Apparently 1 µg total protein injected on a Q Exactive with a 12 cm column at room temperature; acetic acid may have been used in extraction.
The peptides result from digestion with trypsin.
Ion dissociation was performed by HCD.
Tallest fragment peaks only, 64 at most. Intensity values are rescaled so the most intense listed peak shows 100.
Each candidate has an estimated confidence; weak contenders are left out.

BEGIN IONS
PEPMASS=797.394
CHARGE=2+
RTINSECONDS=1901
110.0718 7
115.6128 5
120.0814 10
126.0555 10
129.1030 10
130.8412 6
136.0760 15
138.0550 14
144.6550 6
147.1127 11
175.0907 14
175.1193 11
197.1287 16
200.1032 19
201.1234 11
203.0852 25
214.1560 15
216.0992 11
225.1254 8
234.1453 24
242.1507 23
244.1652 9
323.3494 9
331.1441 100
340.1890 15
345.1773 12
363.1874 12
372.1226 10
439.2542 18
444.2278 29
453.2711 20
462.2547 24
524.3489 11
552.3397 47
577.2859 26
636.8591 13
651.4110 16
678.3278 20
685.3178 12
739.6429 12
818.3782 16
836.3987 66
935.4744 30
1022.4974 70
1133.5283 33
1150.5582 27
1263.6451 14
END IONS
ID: MAQLQSVSATDVESK (99%)
Modified residues: none
Elemental formula: C65H112N18O26S
Bonds covered: 12 of 14
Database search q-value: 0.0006
Precursor neutral mass: 1592.773 Da
Stretches of unproven order: M1-A2, S8-A9
What each peak is:
y1: 147.1127
y2: 234.1453
y3: 363.1874
y4: 462.2547
y5: 577.2859
y6: 678.3278
y8: 836.3987
y9: 935.4744
y10: 1022.4974
y11: 1150.5582
y12: 1263.6451
b2: 203.0852
b3: 331.1441
b4: 444.2278
y1-H2O: 129.1030
y3-H2O: 345.1773
y11-NH3: 1133.5283
a2: 175.0907
internal AQ: 200.1032
internal QL-CO: 214.1560
internal QS: 216.0992
internal QL: 242.1507